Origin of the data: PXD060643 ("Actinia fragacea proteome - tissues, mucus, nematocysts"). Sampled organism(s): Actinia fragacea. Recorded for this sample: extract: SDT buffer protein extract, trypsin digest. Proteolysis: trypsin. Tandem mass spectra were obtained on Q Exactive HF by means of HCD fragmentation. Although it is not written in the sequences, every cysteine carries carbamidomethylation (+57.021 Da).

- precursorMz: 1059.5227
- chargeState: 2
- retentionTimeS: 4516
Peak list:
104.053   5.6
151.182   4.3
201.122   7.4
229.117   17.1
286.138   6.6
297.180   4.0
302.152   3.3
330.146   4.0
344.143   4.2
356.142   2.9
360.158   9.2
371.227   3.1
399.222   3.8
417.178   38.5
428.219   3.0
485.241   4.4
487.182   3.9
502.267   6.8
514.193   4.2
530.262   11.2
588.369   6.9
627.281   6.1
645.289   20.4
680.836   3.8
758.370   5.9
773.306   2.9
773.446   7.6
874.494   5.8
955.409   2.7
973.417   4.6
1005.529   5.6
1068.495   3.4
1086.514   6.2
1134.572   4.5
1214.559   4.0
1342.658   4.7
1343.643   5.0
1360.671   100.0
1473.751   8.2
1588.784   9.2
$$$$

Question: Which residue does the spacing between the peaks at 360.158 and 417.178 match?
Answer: The separation is 57.020, consistent with glycine (G) at residue mass 57.021.

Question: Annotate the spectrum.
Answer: {"588.369": "y5", "773.446": "y7", "874.494": "y8", "1005.529": "y9", "1134.572": "y10", "1360.671": "y12", "680.836": "y12^2", "1473.751": "y13", "1588.784": "y14", "229.117": "b2", "360.158": "b3", "417.178": "b4", "530.262": "b5", "645.289": "b6", "758.370": "b7", "371.227": "y3-17", "1342.658": "y12-18", "1343.643": "y12-17", "627.281": "b6-18", "201.122": "a2", "502.267": "a5", "286.138": "internal GLD", "302.152": "internal MGL", "356.142": "internal PEE", "399.222": "internal GLDI", "487.182": "internal PEEM", "104.053": "M immonium"}

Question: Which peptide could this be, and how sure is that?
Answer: EVMGLDIPEEMTGQSLLQK
Reliability: confident, 99%
Also possible: none

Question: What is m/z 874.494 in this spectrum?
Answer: The annotation at m/z 874.494 is y8, which stands for the last 8 residues (TGQSLLQK), charge 1+.

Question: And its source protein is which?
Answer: 2,3-bisphosphoglycerate-independent phosphoglycerate mutase (LOC116302246, A0A6P8IKM3, Actinia tenebrosa), residues 497 to 515.